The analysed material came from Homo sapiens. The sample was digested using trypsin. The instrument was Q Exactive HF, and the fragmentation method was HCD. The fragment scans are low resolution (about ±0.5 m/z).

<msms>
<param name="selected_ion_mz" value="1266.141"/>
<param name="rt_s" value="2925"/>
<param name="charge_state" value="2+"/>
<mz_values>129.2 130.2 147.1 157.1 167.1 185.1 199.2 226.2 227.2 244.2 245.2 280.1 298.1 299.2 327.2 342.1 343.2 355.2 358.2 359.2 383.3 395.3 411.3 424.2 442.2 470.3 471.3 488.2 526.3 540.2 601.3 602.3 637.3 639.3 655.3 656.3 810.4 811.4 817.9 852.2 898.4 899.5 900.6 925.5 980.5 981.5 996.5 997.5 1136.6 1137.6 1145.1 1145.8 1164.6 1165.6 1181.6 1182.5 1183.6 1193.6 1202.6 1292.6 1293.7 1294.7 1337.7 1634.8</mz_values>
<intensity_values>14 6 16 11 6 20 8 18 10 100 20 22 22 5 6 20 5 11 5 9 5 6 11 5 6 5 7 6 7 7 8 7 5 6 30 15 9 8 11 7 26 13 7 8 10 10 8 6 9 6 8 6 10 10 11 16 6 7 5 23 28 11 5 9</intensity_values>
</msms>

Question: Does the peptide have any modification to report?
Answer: No, none.

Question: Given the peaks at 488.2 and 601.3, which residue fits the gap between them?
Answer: The spacing of 113.1 matches leucine or isoleucine (L/I), whose residue mass is 113.1.

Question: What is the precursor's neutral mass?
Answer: By the relation M = (m/z − 1.00728) × 2, M is 2530.267 Da.

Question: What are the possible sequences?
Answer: SPLGSPDRPWAKPEDPSLLEDPK
Certainty: high, 98%

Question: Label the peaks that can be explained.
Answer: y1-H2O = 129.2; y1 = 147.1; a2 = 157.1; b2-H2O = 167.1; b2 = 185.1; y2-H2O = 226.2; y2 = 244.2; b3-H2O = 280.1; b3 = 298.1; a4 = 327.2; y3-NH3 = 342.1; b4 = 355.2; y3 = 359.2; b5-H2O = 424.2; b5 = 442.2; y4-H2O = 470.3; y4-NH3 = 471.3; y4 = 488.2; y5 = 601.3; b7-NH3 = 637.3; b8 = 810.4; y8 = 898.4; y8 M+1 = 899.5; y9-NH3 = 996.5; y9-NH3 M+1 = 997.5; a11 = 1136.6; b11 = 1164.6; b12 = 1292.6

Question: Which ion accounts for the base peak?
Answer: The signal at m/z 244.2 corresponds to y2, namely the last 2 residues (PK), charge 1+.

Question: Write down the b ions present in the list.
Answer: b2, b3, b4, b5, b8, b11 and b12.

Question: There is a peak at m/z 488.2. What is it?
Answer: Ion y4 is the peak at m/z 488.2: the last 4 residues (EDPK), charge 1+.